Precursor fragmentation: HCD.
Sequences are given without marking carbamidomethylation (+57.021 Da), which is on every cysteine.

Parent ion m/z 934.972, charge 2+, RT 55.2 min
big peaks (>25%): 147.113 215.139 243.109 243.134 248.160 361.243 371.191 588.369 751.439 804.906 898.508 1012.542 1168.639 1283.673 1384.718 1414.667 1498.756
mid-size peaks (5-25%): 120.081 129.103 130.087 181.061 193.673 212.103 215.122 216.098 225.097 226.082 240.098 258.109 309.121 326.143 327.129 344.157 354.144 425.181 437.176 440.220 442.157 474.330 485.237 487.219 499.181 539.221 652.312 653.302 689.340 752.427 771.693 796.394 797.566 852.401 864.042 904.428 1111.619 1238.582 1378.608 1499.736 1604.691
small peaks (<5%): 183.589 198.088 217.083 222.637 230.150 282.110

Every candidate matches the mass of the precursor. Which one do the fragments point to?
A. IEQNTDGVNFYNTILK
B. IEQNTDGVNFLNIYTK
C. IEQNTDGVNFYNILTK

IEQNTDGVNFYNILTK, candidate C.

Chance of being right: 99%
Annotated peaks: 1012.542: y8; 361.243: y3; 1168.639: y10; 248.160: y2; 215.139: a2; 243.134: b2; 751.439: y6; 1283.673: y11; 588.369: y5; 371.191: b3; 1384.718: y12; 1498.756: y13; 243.109: internal QN; 898.508: y7; 804.906: y14-H2O²⁺; 147.113: y1; 129.103: y1-H2O; 474.330: y4; 1111.619: y9; 120.081: Imm-F; 258.109: internal EQ; 485.237: b4; 1378.608: b12-NH3; 240.098: internal EQ-H2O; 130.087: y1-NH3; 344.157: internal QNT; 216.098: internal NT; 425.181: internal NFY; 198.088: internal NT-H2O; 230.150: y2-H2O; 217.083: internal TD